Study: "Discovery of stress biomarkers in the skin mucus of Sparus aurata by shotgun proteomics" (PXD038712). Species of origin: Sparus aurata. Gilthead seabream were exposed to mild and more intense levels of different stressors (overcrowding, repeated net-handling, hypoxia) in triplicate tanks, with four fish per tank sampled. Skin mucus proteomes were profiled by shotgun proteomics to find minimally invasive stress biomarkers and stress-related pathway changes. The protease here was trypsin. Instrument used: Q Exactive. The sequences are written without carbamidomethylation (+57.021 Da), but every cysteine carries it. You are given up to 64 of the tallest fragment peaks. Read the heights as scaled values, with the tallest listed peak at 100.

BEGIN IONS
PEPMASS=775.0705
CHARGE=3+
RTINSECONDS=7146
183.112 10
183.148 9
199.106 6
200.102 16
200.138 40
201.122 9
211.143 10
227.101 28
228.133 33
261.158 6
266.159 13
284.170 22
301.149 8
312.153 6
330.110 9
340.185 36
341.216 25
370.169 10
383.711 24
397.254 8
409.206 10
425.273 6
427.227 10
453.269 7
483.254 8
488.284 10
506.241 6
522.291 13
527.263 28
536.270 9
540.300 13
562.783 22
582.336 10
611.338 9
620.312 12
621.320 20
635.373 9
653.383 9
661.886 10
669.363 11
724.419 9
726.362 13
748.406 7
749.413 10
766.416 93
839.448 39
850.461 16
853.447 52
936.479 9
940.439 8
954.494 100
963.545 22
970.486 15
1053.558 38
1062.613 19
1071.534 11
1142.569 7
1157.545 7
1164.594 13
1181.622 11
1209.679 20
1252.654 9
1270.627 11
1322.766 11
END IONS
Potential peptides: {"IPEISIADMTAQVTSPSGQIHK": "likely", "PIEISIADMTAQVTSPSGQIHK": "long shot"}
These differ by one swap of neighbours.
Labelled peaks (top candidate):
| m/z | ion |
|---|---|
| 183.112 | internal IS-H2O |
| 183.148 | a2 |
| 199.106 | internal PE-CO |
| 200.102 | internal AQ |
| 200.138 | internal QV-CO |
| 201.122 | internal IS |
| 211.143 | b2 |
| 227.101 | internal PE |
| 228.133 | internal QV |
| 266.159 | y2-H2O |
| 284.170 | y2 |
| 301.149 | internal TAQ |
| 340.185 | b3 |
| 370.169 | internal PSGQ |
| 383.711 | y7^2 |
| 397.254 | y3 |
| 425.273 | a4 |
| 427.227 | y8^2 |
| 453.269 | b4 |
| 483.254 | internal PSGQI |
| 522.291 | b5-H2O |
| 540.300 | b5 |
| 582.336 | y5 |
| 611.338 | internal PEISIA |
| 620.312 | internal PSGQIH |
| 635.373 | b6-H2O |
| 653.383 | b6 |
| 669.363 | y6 |
| 724.419 | b7 |
| 748.406 | y7-H2O |
| 766.416 | y7 |
| 839.448 | b8 |
| 853.447 | y8 |
| 936.479 | y9-H2O |
| 954.494 | y9 |
| 970.486 | b9 |
| 1053.558 | y10 |
| 1071.534 | b10 |
| 1142.569 | b11 |
| 1164.594 | y11-NH3 |
| 1181.622 | y11 |
| 1252.654 | y12 |
| 1270.627 | b12 |